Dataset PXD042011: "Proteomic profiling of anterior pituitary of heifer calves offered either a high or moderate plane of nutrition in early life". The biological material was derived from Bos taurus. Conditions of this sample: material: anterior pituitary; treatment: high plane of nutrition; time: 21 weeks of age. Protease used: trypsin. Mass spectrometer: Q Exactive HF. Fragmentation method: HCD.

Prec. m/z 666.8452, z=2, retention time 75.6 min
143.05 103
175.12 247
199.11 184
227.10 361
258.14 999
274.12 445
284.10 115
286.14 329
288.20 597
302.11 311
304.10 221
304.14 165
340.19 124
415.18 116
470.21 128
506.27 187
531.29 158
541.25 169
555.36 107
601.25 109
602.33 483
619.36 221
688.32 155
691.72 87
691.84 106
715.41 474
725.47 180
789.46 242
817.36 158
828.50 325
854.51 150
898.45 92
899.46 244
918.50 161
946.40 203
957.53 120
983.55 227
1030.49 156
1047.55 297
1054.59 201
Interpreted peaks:
m/z 175.12: y1
m/z 506.27: y4
m/z 619.36: y5
m/z 789.46: y7
m/z 918.50: y8
m/z 1047.55: y9
m/z 286.14: b2
m/z 415.18: b3
m/z 601.25: b5
m/z 898.45: b8
m/z 304.14: y2-18
m/z 555.36: y5-64
m/z 602.33: y5-17
m/z 715.41: y6-17
m/z 725.47: y7-64
m/z 854.51: y8-64
m/z 983.55: y9-64
m/z 258.14: a2
Rank 1: (+57.02)-DLEEGILALM(+15.99)R - 65%; else D(+57.02)LEEGILALM(+15.99)R - 5%